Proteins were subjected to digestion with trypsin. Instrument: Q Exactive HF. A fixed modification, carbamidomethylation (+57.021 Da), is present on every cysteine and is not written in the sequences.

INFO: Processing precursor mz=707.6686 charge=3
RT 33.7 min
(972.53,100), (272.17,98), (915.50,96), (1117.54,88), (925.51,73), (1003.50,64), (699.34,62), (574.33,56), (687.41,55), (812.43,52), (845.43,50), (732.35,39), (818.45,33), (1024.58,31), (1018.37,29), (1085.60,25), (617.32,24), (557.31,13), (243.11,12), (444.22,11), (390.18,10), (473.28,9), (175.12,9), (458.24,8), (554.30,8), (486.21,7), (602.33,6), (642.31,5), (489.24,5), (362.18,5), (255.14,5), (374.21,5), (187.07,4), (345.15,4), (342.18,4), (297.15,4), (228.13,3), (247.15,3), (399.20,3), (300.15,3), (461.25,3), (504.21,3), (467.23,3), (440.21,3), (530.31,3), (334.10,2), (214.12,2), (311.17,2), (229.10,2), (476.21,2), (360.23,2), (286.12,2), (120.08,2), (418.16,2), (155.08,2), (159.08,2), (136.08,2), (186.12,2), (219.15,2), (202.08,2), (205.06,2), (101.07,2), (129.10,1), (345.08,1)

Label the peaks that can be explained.
  101.07 imm(Q)
  175.12 y1
  205.06 b2
  286.12 internal GPM
  300.15 internal EGL
  334.10 b3
  374.21 y3
  399.20 internal IGPM
  418.16 internal DSNT
  440.21 b5-CH4SO
  473.28 y4
  476.21 a5
  504.21 b5
  557.31 y5-NH3
  574.33 y5
  687.41 y6
  818.45 y7
  915.50 y8
  972.53 y9
  1018.37 b10-H2O
  1085.60 y10

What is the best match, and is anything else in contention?
M(+15.99)GEGLDSNTDIGPMITVQAR - 0.99